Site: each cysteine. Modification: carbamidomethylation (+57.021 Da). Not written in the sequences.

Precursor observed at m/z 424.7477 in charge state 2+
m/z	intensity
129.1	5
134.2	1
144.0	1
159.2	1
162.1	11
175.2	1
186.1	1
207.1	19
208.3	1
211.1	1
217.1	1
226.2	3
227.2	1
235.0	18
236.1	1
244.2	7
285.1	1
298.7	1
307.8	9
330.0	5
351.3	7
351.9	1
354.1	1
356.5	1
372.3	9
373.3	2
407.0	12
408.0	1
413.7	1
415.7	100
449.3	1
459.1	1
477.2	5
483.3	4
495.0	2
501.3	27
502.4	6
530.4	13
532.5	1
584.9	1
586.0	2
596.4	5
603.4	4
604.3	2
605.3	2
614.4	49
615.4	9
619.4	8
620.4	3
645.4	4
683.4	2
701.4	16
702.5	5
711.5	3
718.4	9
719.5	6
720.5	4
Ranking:
* FSIEKPK 99%
Intensity explained: 72%
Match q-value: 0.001
Neutral mass: 847.481 Da
Stretches of unproven order: P6-K7
Explained peaks: {"129.1": "y1-H2O", "207.1": "a2", "226.2": "y2-H2O", "235.0": "b2", "244.2": "y2", "307.8": "y5++", "330.0": "b3-H2O", "351.3": "y6++", "372.3": "y3", "373.3": "y3 M+1", "415.7": "precursor-H2O++", "477.2": "b4", "483.3": "y4-H2O", "501.3": "y4", "502.4": "y4 M+1", "596.4": "y5-H2O", "614.4": "y5", "615.4": "y5 M+1", "701.4": "y6"}

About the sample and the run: Sample species: Oryza sativa. The sample: material: undifferentiated cultured cells; extract: tryptic digest. Cleavage enzyme: trypsin. Recorded on LTQ Orbitrap. Fragment tolerance: 0.5 m/z.